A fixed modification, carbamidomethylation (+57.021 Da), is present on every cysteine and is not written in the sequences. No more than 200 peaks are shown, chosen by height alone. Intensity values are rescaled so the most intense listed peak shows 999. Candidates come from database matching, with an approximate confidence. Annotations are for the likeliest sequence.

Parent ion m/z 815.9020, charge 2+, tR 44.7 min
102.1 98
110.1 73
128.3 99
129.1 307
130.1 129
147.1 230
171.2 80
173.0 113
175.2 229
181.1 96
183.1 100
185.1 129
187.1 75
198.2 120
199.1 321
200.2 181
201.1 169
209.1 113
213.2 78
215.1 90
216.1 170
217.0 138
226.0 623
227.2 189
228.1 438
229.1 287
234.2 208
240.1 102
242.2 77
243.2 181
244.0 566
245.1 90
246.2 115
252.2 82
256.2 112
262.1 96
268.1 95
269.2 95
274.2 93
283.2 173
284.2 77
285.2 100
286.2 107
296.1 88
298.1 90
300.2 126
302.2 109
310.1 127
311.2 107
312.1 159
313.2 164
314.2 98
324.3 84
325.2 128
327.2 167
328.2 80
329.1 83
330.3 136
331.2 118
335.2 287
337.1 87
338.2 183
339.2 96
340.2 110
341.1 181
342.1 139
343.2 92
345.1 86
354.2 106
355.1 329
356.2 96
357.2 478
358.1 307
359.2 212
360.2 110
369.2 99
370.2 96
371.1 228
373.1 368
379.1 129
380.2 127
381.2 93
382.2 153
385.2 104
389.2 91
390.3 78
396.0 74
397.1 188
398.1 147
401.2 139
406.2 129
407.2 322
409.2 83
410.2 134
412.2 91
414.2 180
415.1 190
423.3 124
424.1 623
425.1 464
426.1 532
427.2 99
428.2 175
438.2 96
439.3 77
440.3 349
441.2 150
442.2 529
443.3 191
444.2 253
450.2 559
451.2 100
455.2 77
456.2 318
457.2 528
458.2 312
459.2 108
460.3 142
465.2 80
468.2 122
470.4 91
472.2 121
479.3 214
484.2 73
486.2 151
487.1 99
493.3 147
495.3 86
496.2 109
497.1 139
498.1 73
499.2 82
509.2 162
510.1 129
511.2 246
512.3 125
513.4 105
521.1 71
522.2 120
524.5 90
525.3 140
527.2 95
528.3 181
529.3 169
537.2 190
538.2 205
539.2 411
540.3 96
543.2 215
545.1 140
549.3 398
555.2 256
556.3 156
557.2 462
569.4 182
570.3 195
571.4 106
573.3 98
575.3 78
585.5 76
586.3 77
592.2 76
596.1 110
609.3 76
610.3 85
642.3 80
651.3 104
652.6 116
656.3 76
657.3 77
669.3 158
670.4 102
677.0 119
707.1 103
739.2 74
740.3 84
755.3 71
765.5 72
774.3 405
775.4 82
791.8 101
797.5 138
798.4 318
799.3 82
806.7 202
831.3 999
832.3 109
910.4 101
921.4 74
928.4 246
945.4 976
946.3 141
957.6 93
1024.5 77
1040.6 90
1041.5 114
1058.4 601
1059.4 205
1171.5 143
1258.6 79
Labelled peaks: 147.1 y1+, 234.2 y2+, 450.2 y4+, 549.3 y5+, 774.3 y7+, 831.3 y8+, 945.4 y9+, 1058.4 y10+, 586.3 y11++, 1258.6 y12+, 244.0 b2+, 373.1 b3+, 226.0 b2-H2O+, 355.1 b3-H2O+, 555.2 b5-H2O+, 669.3 b6-NH3+, 345.1 a3+, 216.1 a2+ or y2-H2O+, 356.2 b3-H2O+ isotope, 451.2 y4+ isotope, 775.4 y7+ isotope, 832.3 y8+ isotope, 946.3 y9+ isotope, 1059.4 y10+ isotope
Likeliest peptide: ENESLLNGPQVDTSK - 99%
Chemical formula: C67H111N19O28; Theoretical neutral mass: 1629.7846 Da; Mass error: +3.0 ppm; Bonds covered: 11 of 14; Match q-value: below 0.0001; Precursor neutral mass: 1629.789 Da

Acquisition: The origin of the sample is Salmonella phage SPN3US. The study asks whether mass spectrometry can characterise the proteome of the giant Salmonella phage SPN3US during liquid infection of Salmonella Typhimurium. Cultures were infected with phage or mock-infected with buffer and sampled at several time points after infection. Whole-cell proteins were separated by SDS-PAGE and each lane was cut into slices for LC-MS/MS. Recorded for this sample: material: cells; medium: M9CA medium with glucose. Digestion enzyme: trypsin. MS instrument: Orbitrap Fusion Lumos. Fragment masses are of low resolution, good to about 0.5 m/z.